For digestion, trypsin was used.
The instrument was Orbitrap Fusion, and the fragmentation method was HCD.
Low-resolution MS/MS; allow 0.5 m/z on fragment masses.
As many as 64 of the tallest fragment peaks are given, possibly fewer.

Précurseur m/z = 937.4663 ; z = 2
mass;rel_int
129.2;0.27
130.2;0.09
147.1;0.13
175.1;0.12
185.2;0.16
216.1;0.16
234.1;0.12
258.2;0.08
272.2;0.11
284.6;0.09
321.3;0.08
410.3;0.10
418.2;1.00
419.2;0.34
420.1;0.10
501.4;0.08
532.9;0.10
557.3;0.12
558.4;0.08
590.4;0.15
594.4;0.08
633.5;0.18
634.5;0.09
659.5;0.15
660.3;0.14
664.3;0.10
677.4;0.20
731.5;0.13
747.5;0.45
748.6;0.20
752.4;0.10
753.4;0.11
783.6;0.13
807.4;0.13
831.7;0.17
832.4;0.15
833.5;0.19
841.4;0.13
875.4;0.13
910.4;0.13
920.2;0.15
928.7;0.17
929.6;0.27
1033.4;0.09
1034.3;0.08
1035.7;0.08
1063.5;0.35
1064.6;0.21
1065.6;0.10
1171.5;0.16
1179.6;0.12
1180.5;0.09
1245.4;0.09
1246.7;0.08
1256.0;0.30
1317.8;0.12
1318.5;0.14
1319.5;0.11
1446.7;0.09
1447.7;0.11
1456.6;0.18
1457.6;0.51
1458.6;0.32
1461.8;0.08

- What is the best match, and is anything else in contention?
  1) VLSKEFHLNESGDPSSK, confident, 99%

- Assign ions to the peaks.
  129.2 → y1-H2O
147.1 → y1
185.2 → a2
216.1 → y2-H2O
234.1 → y2
272.2 → a3
321.3 → y3
410.3 → b4-H2O
418.2 → y4
419.2 → y4 iso1
557.3 → b5
590.4 → y6
659.5 → y12^2+
677.4 → y7
831.7 → y15^2+
841.4 → b7
920.2 → y9
928.7 → precursor-H2O^2+
1033.4 → y10
1179.6 → b10-H2O
1180.5 → b10-H2O iso1
1317.8 → y12
1446.7 → y13
1456.6 → b13